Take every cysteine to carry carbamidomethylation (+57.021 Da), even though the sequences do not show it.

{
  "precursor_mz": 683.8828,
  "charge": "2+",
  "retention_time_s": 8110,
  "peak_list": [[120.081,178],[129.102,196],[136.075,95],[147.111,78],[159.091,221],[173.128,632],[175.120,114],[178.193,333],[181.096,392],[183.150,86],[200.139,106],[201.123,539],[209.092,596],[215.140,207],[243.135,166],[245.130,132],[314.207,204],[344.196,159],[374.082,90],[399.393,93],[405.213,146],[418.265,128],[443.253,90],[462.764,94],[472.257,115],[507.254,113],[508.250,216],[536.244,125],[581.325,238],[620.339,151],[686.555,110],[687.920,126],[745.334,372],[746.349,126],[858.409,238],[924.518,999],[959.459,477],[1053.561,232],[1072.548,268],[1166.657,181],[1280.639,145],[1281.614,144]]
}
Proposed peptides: {"SLLEPFVYLASK": 0.99}
Chemical formula: C66H103N13O18 | Calculated monoisotopic mass: 1365.7544 Da | Precursor mass error: -2.5 ppm | Explained intensity: 44% | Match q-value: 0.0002 | Organism: Homo sapiens | Neutral mass: 1365.751 Da | Residues whose order the peaks leave open: S1-L2, P5-V7, L9-S11
Annotated peaks: 120.081 [imm. F]; 129.102 [y1-H2O]; 136.075 [imm. Y]; 147.111 [y1]; 173.128 [a2]; 201.123 [b2]; 314.207 [b3]; 344.196 [PFV internal]; 418.265 [y4]; 443.253 [b4]; 462.764 [y8(2+)]; 581.325 [y5]; 620.339 [PFVYL internal]; 924.518 [y8]; 1053.561 [y9]; 1166.657 [y10]

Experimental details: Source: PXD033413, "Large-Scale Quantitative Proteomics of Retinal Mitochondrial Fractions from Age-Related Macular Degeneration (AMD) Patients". The biological source of the sample is Homo sapiens. Enzyme: trypsin. The experiment used Orbitrap Fusion Lumos as its mass spectrometer.